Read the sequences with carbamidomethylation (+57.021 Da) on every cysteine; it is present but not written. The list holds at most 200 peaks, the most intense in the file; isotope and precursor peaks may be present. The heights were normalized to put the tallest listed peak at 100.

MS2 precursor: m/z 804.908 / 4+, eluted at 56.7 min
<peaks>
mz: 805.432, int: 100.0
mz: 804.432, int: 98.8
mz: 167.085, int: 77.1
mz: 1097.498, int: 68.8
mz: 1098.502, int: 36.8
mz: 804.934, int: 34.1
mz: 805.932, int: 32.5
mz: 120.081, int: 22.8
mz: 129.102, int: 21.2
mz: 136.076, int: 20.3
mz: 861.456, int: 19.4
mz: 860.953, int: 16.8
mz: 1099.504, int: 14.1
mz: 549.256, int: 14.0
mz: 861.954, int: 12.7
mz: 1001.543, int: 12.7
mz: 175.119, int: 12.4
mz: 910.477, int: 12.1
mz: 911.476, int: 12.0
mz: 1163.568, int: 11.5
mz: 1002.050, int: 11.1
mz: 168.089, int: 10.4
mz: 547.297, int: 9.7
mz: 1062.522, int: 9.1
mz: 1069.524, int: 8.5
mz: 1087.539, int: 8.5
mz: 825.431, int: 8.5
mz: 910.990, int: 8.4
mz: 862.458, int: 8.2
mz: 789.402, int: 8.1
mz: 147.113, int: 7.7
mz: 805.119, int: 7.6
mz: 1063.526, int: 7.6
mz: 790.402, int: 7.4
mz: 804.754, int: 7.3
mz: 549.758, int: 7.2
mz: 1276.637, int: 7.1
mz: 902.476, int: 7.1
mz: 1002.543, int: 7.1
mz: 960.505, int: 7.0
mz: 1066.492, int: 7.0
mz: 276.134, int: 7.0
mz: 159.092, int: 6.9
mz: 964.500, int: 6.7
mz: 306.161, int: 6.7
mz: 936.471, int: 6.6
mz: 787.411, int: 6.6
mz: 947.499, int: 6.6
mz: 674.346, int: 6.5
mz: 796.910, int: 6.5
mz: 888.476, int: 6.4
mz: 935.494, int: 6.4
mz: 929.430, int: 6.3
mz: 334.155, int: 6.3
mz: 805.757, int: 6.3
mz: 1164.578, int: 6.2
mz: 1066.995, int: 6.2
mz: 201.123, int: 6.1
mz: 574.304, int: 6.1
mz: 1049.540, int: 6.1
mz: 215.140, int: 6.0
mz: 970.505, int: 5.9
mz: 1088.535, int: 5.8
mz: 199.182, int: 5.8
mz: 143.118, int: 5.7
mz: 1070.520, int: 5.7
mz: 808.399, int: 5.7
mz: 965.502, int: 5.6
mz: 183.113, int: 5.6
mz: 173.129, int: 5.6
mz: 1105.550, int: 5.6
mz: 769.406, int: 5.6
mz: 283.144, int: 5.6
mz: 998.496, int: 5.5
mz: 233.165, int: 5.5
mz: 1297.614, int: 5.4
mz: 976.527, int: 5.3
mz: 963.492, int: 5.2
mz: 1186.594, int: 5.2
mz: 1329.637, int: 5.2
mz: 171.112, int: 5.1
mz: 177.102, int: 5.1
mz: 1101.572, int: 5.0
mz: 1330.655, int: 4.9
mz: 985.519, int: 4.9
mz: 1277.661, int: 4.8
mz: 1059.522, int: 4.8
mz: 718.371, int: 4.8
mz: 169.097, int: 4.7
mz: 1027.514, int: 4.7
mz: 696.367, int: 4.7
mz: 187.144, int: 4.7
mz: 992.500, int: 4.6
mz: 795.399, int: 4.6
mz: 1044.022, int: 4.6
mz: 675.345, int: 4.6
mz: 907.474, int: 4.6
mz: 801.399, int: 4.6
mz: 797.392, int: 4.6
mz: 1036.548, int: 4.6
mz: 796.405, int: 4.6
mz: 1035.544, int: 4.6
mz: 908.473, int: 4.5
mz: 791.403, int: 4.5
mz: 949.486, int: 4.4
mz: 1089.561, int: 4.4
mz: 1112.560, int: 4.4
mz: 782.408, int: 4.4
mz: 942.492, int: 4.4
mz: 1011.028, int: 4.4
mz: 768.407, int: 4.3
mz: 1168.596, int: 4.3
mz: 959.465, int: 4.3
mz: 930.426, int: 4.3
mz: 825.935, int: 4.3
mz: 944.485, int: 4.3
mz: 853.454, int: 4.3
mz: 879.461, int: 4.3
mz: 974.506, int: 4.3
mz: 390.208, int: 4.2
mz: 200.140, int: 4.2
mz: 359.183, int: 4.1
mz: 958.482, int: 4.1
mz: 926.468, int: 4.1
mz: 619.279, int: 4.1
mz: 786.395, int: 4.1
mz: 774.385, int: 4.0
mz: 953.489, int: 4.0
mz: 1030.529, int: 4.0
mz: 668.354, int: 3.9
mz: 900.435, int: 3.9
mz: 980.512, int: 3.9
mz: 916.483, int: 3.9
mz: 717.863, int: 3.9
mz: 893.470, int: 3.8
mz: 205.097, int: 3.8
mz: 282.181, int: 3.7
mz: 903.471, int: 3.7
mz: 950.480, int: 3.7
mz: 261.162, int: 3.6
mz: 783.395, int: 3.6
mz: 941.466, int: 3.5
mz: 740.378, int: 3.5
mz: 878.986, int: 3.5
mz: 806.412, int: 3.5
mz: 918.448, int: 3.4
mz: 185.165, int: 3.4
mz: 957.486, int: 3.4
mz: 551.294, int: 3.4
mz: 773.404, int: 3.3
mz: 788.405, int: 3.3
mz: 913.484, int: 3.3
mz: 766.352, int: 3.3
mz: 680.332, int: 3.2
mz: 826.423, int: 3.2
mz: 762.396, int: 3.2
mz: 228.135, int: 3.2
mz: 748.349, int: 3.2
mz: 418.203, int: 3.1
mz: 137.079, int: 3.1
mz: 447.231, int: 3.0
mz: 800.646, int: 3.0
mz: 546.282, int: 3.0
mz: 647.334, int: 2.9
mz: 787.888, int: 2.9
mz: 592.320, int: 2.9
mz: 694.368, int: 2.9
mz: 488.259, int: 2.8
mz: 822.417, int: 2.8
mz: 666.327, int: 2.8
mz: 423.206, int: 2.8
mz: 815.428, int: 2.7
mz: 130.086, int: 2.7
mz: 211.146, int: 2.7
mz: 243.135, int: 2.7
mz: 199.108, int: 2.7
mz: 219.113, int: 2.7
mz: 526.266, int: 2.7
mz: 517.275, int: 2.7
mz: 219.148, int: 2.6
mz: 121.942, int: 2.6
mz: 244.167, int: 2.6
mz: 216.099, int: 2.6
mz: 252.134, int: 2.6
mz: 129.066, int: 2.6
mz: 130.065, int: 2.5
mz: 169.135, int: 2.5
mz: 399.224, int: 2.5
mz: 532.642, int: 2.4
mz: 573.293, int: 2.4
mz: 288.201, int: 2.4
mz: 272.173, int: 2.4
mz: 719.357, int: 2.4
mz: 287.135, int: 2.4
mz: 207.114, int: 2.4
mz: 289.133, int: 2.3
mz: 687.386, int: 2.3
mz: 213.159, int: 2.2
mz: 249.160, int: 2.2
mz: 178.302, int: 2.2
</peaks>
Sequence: MKEIAEAYLGKTVTNAVVTVPAYFNDSQR picked at isotope +1, probability 25%; MKEIAEAYLGKTVTN[+0.9840]AVVTVPAYFNDSQR, probability 10%; another sequence or form, probability 65%
The 1 Da shift has two readings: isotope or deamidation.
Measured neutral mass: 3215.603 Da (M+1 peak)
Identified fragments for the first candidate:
120.081	imm. F
136.076	imm. Y
137.079	imm. Y iso1
175.119	y1
287.135	internal TNA
390.208	y3
549.256	y9++
549.758	y9++ iso1
574.304	b16+++
619.279	y5
668.354	b12++
748.349	y6-H2O
766.352	y6
768.407	b14++
825.431	b15++
825.935	b15++ iso1
860.953	b16++
861.456	b16++ iso1
861.954	b16++ iso2
862.458	b16++ iso3
910.477	b17++
918.448	b8-H2O
1001.543	b19-H2O++
1002.050	b19-H2O++ iso1
1002.543	b19-H2O++ iso2
1049.540	b9
1097.498	y9
1098.502	y9 iso1
1099.504	y9 iso2
1297.614	y11

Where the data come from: The sample was obtained from Homo sapiens. Proteolysis was carried out with trypsin. The mass spectrometer used was Orbitrap Fusion Lumos, with HCD as the fragmentation method.